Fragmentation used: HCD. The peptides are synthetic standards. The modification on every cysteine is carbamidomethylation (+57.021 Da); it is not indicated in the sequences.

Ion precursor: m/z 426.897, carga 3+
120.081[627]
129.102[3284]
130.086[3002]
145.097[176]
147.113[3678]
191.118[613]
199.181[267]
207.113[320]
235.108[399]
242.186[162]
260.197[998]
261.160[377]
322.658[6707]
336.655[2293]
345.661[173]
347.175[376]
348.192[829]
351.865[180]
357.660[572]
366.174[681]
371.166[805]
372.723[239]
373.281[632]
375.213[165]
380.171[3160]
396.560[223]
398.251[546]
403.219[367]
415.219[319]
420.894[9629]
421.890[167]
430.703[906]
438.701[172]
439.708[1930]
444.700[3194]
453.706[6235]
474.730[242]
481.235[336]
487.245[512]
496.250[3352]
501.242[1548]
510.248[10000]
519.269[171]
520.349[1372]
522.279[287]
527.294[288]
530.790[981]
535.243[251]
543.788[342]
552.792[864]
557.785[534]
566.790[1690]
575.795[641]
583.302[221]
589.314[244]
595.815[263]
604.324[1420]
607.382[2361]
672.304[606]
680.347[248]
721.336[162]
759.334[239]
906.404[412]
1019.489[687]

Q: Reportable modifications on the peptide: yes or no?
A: None.

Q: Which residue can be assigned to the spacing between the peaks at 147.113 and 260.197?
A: The residue mass of leucine or isoleucine (L/I) is 113.084, which matches the gap of 113.084.

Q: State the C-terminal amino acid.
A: Lysine, symbol K.

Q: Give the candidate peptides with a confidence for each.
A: AFRCHSFLIK
Match confidence: 0.99

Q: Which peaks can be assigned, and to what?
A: 120.081 -> imm(F), 129.102 -> y1-H2O, 130.086 -> y1-NH3, 147.113 -> y1, 191.118 -> a2, 207.113 -> internal-SF-CO, 235.108 -> internal-SF, 242.186 -> y2-H2O, 260.197 -> y2, 261.160 -> internal-FL, 336.655 -> b5²⁺, 348.192 -> internal-SFL, 371.166 -> b6-H2O²⁺, 372.723 -> y6²⁺, 373.281 -> y3, 375.213 -> b3, 380.171 -> b6²⁺, 403.219 -> y9³⁺, 420.894 -> parent-H2O³⁺, 444.700 -> b7-H2O²⁺, 453.706 -> b7²⁺, 501.242 -> b8-H2O²⁺, 510.248 -> b8²⁺, 520.349 -> y4, 522.279 -> y8-NH3²⁺, 530.790 -> y8²⁺, 535.243 -> b4, 557.785 -> b9-H2O²⁺, 566.790 -> b9²⁺, 595.815 -> y9-NH3²⁺, 604.324 -> y9²⁺, 607.382 -> y5, 672.304 -> b5, 759.334 -> b6, 906.404 -> b7, 1019.489 -> b8